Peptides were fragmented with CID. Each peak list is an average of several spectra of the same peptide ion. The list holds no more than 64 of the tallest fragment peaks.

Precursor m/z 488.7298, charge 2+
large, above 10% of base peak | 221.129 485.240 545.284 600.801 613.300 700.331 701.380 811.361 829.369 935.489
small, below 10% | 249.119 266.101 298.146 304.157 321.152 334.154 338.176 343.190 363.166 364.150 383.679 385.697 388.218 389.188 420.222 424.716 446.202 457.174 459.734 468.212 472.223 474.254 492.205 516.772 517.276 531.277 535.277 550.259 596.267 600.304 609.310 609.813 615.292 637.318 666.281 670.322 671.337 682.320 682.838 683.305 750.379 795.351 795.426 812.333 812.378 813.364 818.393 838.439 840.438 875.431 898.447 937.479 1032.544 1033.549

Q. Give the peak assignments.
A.
ion	m/z
y2 +YR	338.176
y3 +F	485.240
y4 +Q	613.300
y5 +S	700.331
y6 +E	829.369
b3 +FES	364.150
b4 +Q	492.205
y2-NH3	321.152
y3-NH3	468.212
y4-NH3	596.267
y5-H2O	682.320
y5-NH3	683.305
y6-H2O	811.361
y6-NH3	812.333
a2	249.119
int. SQF	363.166
y6-H2O isotope	812.378

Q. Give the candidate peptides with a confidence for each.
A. FESQFYR
Probability correct: 99%